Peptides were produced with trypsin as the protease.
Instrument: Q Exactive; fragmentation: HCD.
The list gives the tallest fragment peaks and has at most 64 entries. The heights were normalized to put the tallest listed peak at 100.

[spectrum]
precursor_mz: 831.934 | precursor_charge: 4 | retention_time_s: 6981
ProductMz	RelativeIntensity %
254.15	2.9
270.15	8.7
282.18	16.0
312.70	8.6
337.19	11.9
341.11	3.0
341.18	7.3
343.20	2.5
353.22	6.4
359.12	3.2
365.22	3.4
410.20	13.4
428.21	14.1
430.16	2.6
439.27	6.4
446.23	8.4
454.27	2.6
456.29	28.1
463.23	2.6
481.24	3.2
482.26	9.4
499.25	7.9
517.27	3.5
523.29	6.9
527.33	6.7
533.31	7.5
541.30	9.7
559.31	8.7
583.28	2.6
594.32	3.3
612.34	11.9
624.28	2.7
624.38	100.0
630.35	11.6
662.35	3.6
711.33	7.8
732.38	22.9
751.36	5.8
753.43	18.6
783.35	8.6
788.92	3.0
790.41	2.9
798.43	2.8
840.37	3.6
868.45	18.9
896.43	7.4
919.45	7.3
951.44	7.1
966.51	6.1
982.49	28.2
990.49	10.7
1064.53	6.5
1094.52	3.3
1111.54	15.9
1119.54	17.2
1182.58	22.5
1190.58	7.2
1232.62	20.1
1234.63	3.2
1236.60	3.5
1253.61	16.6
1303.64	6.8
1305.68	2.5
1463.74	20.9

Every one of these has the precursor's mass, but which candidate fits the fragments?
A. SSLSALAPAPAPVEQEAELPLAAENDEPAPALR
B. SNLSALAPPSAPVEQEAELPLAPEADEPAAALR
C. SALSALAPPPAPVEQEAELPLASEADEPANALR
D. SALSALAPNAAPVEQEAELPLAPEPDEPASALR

Best fit: A
Matched b and y ions per candidate: 17 for A, 1 for B, 0 for C and 0 for D.

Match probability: 99%
Explained peaks: y6 (624.38); y9 (982.49); y4 (456.29); y14^2 (732.38); y11 (1182.58); y14 (1463.74); y8 (868.45); y7 (753.43); y12 (1253.61); internal LAP (282.18); y10 (1111.54); b5-H2O (428.21); b7-H2O (612.34); internal APAP (337.19); b7 (630.35); b6-H2O (541.30); internal PLAAE (482.26); b3-H2O (270.15); b6 (559.31); y6^2 (312.70); b5 (446.23); internal PAPAPV (533.31); y5 (527.33); y4-NH3 (439.27); internal ALAP (353.22); y12-NH3 (1236.60); internal PAPV (365.22); y10-NH3 (1094.52); internal END (359.12); internal END-H2O (341.11); y15^2 (788.92); b9 (798.43); y11-NH3^2 (583.28); internal AEND (430.16); internal SALA (343.20)